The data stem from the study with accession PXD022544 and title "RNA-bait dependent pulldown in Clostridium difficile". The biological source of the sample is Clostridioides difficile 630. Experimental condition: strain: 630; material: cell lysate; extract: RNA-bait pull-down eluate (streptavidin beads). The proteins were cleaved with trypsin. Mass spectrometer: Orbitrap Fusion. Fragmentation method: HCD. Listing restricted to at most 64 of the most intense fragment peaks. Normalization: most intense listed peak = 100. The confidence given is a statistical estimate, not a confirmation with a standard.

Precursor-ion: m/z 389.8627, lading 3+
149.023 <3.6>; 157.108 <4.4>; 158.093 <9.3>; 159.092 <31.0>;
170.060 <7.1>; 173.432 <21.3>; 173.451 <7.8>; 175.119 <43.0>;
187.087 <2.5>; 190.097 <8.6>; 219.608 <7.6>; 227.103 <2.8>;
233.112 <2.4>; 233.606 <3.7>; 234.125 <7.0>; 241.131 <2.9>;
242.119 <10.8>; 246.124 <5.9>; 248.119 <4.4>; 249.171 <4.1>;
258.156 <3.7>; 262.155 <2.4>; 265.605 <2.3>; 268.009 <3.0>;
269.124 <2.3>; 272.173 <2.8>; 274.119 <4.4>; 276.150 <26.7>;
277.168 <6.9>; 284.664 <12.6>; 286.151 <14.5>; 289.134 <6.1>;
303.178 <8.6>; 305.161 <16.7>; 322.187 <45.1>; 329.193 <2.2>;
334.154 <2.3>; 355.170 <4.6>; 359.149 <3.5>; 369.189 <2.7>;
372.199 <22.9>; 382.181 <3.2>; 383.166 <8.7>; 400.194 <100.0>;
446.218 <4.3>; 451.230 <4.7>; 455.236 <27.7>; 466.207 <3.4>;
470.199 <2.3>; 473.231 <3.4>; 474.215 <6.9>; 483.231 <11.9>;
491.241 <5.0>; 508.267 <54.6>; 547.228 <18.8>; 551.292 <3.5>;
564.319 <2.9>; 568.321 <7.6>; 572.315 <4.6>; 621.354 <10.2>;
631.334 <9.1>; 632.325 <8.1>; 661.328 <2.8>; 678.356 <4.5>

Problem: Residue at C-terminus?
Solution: Arginine (R)

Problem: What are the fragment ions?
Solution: 400.194 is b3, 508.267 is y3, 322.187 is y2, 175.119 is y1, 159.092 is Imm-W, 372.199 is a3, 547.228 is b4, 305.161 is y2-NH3, 286.151 is b2, 483.231 is b4-CH4SO, 621.354 is y4, 158.093 is y1-NH3, 383.166 is b3-NH3, 246.124 is y3-NH3²⁺, 491.241 is y3-NH3, 157.108 is y1-H2O, 274.119 is b4²⁺, 258.156 is a2, 382.181 is b3-H2O, 269.124 is b2-NH3, 265.605 is b4-NH3²⁺, 334.154 is internal-WF

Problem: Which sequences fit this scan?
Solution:
1) RENM[Oxidation]LWFR [0.99]

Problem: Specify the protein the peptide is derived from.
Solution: Aldehyde-alcohol dehydrogenase (adhE, Q18D77), residues 464 to 471; the same sequence is also encoded elsewhere (other genes: 1).

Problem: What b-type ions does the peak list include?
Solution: b2, b3 and b4.